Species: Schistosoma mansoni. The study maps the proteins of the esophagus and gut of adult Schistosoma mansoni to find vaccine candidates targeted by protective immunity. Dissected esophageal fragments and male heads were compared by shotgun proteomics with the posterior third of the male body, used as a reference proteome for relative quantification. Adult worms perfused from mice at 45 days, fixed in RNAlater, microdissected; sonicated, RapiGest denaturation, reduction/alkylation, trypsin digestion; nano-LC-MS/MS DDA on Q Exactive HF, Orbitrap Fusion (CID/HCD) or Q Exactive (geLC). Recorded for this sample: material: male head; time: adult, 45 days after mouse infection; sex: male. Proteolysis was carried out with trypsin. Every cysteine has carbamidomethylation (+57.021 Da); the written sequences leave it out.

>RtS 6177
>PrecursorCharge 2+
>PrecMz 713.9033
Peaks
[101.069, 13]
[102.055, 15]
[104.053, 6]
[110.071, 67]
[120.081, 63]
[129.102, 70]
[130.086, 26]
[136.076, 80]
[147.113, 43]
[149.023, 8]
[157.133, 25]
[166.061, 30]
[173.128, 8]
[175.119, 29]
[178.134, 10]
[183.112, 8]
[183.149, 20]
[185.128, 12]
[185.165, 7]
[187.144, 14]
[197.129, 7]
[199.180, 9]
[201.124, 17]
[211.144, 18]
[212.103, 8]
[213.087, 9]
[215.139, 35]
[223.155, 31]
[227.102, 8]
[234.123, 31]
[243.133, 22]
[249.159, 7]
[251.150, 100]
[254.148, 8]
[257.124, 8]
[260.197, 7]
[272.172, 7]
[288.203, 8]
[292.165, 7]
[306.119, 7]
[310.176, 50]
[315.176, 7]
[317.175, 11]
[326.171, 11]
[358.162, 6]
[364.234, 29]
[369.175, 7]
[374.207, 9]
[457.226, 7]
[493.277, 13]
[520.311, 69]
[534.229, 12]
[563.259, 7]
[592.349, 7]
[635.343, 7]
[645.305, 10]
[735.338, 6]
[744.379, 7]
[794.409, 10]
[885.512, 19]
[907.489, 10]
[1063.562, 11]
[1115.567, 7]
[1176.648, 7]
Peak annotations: y1 = 147.113 | y2 = 310.176 | y4 = 520.311 | y5 = 635.343 | y9 = 1063.562 | y10 = 1176.648 | b2 = 251.150 | b3 = 364.234 | b4 = 493.277 | b5 = 592.349 | b8 = 907.489 | y1-H2O = 129.102 | y1-NH3 = 130.086 | y2-H2O = 292.165 | a2 = 223.155 | internal-VT-CO = 173.128 | internal-VT-H2O = 183.112 | internal-PI-CO = 183.149 | internal-VT = 201.124 | internal-PI = 211.144 | internal-DP = 213.087 | internal-LE-CO = 215.139 | internal-LE = 243.133 | internal-DPI = 326.171 | internal-PIY = 374.207 | imm E = 102.055 | imm H = 110.071 | imm Y = 136.076
Sequence: LHLEVTVDPIYK
Estimated probability: 0.99
Formula: C67H107N15O19 | Theoretical neutral mass: 1425.7868 Da | Bonds covered: 8 of 11 | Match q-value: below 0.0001 | Protein match: Putative heat shock protein (G4V8X9) | Residues: 390-401 | Species: Schistosoma mansoni | Order taken from the database: L1-H2, T6-V7, P9-I10